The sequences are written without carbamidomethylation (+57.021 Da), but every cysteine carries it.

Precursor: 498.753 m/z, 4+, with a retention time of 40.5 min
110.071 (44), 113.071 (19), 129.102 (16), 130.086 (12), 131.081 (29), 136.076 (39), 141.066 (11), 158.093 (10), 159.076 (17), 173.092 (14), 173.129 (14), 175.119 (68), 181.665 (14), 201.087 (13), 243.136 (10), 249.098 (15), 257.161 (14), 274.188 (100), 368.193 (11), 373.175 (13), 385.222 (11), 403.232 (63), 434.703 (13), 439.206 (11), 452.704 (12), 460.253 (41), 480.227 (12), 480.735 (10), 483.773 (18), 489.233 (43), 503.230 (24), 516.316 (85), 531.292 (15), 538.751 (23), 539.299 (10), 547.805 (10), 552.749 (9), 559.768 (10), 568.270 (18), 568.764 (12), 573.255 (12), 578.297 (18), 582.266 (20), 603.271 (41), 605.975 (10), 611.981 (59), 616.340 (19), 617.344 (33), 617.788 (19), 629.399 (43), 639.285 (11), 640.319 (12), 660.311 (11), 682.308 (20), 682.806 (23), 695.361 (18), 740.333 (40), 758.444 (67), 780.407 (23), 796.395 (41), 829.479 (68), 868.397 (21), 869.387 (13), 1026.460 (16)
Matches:
  GTTTERHDQHAEIIEVR, 99%
Modifications: none
Elemental formula: C82H134N28O30
Calculated monoisotopic mass: 1990.9821 Da
Intensity explained: 55%
Backbone bonds with an ion: 11 of 16
From protein: Uncharacterized protein Rv2302 (Rv2302, P9WLD5)
Taxon: Mycobacterium tuberculosis
Observed mass: 1990.983 Da
What each peak is: 110.071 (immonium H), 131.081 (a2), 141.066 (b2-18), 158.093 (y1-17), 159.076 (b2), 173.092 (internal AE-28), 175.119 (y1), 201.087 (internal AE), 243.136 (internal EI), 257.161 (y2-17), 274.188 (y2), 385.222 (y3-18), 403.232 (y3), 483.773 (y8^2), 516.316 (y4), 547.805 (y9^2), 573.255 (b10-18^2), 578.297 (y14^3), 582.266 (b10^2), 611.981 (y15^3), 617.788 (b11^2), 629.399 (y5), 682.308 (b12^2), 682.806 (b12^2+i), 758.444 (y6), 829.479 (y7), 1026.460 (b9)

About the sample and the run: The sample derives from Mycobacterium tuberculosis H37Rv. The peptides come from proteins digested with trypsin. Recorded on Orbitrap Eclipse.